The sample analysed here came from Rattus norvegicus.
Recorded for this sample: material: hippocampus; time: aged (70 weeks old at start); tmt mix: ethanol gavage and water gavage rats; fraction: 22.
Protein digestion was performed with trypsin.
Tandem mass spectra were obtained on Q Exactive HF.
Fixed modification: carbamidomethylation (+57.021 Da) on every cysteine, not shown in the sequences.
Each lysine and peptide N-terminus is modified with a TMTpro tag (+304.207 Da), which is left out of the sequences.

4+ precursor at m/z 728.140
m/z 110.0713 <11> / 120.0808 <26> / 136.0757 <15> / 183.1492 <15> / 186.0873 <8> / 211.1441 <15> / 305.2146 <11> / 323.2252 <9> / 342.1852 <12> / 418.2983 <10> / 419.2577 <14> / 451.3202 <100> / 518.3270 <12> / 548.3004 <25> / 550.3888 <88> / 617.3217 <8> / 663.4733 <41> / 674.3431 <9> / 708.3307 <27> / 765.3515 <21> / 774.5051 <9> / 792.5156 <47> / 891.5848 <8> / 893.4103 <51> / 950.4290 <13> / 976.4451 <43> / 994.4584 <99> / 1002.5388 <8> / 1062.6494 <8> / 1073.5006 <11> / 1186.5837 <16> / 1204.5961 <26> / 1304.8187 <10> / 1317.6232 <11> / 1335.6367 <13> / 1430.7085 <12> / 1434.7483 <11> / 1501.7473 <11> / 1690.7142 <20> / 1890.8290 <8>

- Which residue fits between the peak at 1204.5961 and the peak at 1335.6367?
  Gap: 131.0406 | Match: methionine (M) | Residue mass: 131.0405

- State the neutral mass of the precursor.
  First m/z − 1.00728, then × 4: 2908.531 Da.

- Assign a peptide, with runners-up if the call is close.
  NECGQTPLMLAAEQGNVEIVK, probability 99%

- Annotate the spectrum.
  y1	451.3202
b6	994.4584
y2	550.3888
b5	893.4103
y4	792.5156
b6-H2O	976.4451
y3	663.4733
b3	708.3307
b8	1204.5961
b2	548.3004
b4	765.3515
b8-H2O	1186.5837
internal PL	211.1441
internal PL-CO	183.1492
b1	419.2577
b9	1335.6367
b10-H2O	1430.7085
internal PLM	342.1852
b9-H2O	1317.6232
b7-H2O	1073.5006
whole tag	305.2146
b11-H2O	1501.7473
y4-H2O	774.5051
y7	1062.6494
internal GQ	186.0873
y5	891.5848

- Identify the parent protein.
  Kinase D-interacting substrate of 220 kDa (Kidins220, Q9EQG6), residues 35 to 55.

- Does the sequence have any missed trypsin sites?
  No, none.